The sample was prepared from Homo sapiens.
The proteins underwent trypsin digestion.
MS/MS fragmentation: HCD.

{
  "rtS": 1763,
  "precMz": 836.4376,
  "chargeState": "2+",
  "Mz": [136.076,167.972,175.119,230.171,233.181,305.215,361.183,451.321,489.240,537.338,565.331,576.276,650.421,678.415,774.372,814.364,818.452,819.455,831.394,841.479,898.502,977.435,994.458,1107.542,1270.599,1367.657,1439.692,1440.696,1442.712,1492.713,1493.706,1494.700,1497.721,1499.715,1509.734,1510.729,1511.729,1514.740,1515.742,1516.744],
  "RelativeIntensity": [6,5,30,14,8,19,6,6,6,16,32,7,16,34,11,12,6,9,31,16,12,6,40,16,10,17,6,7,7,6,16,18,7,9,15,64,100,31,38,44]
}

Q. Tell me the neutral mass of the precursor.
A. Computed: 1670.861 Da. Method: (m/z − 1.00728) × 2.

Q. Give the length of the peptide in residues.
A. Peptide length = 12 residues.

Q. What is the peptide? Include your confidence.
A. [TMTpro]-PYIYGPTSQGER (prob. 0.99)

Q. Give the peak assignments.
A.
- 136.076: Y immonium
- 175.119: y1+
- 305.215: cleaved tag
- 361.183: y3+
- 489.240: y4+
- 537.338: a2+
- 565.331: b2+
- 576.276: y5+
- 650.421: a3+
- 678.415: b3+
- 774.372: y7+
- 814.364: y8-NH3+
- 831.394: y8+
- 841.479: b4+
- 898.502: b5+
- 977.435: y9-NH3+
- 994.458: y9+
- 1107.542: y10+
- 1270.599: y11+

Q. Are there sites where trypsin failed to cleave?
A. None.